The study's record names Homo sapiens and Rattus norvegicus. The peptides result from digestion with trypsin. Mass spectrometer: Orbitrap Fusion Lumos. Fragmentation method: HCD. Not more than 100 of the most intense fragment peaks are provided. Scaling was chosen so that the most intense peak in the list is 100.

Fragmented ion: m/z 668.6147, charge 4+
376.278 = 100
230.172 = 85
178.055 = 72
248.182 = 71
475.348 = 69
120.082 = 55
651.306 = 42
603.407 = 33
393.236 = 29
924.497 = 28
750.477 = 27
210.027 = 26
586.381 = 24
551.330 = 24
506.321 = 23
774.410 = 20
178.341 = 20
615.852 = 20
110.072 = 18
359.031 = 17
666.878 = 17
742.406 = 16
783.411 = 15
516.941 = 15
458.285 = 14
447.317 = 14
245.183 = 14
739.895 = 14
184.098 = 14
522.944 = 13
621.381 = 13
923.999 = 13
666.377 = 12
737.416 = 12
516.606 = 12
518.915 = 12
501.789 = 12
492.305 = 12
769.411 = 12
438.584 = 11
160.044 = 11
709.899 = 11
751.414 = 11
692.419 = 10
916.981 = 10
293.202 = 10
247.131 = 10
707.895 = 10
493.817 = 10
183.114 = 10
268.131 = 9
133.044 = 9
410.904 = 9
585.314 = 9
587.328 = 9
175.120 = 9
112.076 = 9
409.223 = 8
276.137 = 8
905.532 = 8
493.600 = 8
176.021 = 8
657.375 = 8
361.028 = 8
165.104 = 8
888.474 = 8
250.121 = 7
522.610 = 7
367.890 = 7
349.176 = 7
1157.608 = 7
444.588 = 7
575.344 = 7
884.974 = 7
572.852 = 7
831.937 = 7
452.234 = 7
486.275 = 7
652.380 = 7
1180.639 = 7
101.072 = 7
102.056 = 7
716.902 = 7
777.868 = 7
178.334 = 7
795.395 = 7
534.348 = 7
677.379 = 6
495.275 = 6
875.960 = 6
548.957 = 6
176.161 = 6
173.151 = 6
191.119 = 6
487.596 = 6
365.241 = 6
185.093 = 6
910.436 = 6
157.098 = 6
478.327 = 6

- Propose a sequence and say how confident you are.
  (tmt)-YVHK(tmt)DETM(ox)SPSTAFQVK(tmt) - secure

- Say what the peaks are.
  101.072 [Q immonium]; 102.056 [E immonium]; 110.072 [H immonium]; 120.082 [F immonium]; 230.172 [intact tag]; 365.241 [a1]; 367.890 [b5 3+]; 376.278 [y1]; 393.236 [b1]; 410.904 [b6 3+]; 444.588 [b7 3+]; 475.348 [y2]; 492.305 [b2]; 493.600 [b8 3+]; 493.817 [b4 2+]; 522.610 [b9 3+]; 522.944 [b9 3+ M+1]; 551.330 [b5 2+]; 586.381 [y3-NH3]; 603.407 [y3]; 615.852 [b6 2+]; 657.375 [b7-H2O 2+]; 666.377 [b7 2+]; 666.878 [b7 2+ M+1]; 739.895 [b8 2+]; 750.477 [y4]; 774.410 [b9-H2O 2+]; 783.411 [b9 2+]; 831.937 [b10 2+]; 905.532 [y6-NH3]; 916.981 [b12-H2O 2+]

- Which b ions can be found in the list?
  b1, b2, b4, b5, b6, b7, b8, b9 and b10.